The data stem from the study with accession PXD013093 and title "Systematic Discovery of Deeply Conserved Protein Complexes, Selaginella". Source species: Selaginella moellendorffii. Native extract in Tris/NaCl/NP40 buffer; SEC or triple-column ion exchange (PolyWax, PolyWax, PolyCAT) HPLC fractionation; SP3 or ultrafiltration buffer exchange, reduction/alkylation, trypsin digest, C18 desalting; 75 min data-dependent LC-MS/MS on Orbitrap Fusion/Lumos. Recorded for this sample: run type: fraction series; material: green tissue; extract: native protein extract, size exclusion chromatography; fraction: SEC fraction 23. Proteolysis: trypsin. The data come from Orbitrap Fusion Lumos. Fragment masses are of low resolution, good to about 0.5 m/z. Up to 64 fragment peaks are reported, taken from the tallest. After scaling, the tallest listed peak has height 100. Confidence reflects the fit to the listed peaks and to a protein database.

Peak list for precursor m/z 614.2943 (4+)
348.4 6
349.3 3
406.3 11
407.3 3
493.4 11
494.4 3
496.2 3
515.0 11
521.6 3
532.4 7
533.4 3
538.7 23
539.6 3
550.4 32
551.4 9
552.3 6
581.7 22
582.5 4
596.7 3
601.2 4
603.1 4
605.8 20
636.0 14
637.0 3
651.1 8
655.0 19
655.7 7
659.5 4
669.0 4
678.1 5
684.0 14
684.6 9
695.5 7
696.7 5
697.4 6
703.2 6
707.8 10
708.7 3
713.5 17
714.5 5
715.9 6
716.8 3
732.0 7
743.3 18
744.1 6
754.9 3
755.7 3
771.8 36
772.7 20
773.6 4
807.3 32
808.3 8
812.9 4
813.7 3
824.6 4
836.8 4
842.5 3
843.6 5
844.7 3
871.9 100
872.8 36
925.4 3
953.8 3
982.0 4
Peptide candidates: {"KYQDEGHDTIILAGAEYGSGSSR": "secure, 99%"}
Chemical formula: C104H160N30O39
Cleavages seen: 8 of 22
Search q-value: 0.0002
Observed mass: 2453.148 Da
Residues the ladder does not order: K1-L12, G20-R23
Matched peaks: 406.3 = y4 | 493.4 = y5 | 550.4 = y6 | 713.5 = y7 | 842.5 = y8 | 707.8 = b12++ | 743.3 = b13++ | 771.8 = b14++ | 515.0 = b14+++ | 807.3 = b15++ | 538.7 = b15+++ | 871.9 = b16++ | 581.7 = b16+++ | 636.0 = b17+++ | 655.0 = b18+++ | 684.0 = b19+++ | 407.3 = y4 isotope | 494.4 = y5 isotope | 551.4 = y6 isotope | 714.5 = y7 isotope